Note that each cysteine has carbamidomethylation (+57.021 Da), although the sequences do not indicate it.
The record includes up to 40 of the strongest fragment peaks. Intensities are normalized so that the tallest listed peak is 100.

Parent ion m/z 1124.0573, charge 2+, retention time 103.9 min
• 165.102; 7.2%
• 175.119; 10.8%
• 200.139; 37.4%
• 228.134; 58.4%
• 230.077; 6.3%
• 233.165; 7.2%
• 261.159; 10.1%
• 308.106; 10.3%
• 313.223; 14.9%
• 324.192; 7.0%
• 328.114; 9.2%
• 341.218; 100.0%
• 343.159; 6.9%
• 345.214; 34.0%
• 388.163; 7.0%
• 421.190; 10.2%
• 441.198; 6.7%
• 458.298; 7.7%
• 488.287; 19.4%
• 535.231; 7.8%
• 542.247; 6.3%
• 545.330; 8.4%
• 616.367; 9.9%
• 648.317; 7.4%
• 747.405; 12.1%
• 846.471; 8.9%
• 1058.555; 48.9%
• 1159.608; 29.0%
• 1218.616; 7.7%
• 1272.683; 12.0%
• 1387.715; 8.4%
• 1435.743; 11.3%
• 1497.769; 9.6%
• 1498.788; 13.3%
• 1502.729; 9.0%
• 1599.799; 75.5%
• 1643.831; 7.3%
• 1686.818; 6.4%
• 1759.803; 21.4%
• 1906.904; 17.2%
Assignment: NLLFCPDDITPDVMASLPTK (confident)
Elemental formula: C99H159N23O32S2; Monoisotopic mass: 2246.0963 Da; Cleavages seen: 15 of 19; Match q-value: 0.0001; Protein match: Serine/threonine protein kinase (MXAN_3183, Q1D7I7); Taxon: Myxococcus xanthus; Residues whose order the peaks leave open: N1-L2, P11-D12, P18-K20
Peak labels: 345.21: y3, 458.30: y4, 545.33: y5, 616.37: y6, 747.41: y7, 846.47: y8, 1058.56: y10, 1159.61: y11, 1272.68: y12, 1387.72: y13, 1502.73: y14, 1599.80: y15, 1906.90: y17, 228.13: b2, 341.22: b3, 488.29: b4, 648.32: b5, 324.19: b3-17, 200.14: a2, 313.22: a3, 233.17: int. LF-28, 261.16: int. LF, 308.11: int. FC, 328.11: int. PDD, 421.19: int. LFC, 441.20: int. PDDI, 542.25: int. PDDIT

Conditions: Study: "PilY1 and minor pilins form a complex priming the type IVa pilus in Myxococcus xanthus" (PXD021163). Sample: Myxococcus xanthus DK 1622. For digestion, trypsin was used. The spectra were recorded on Q Exactive.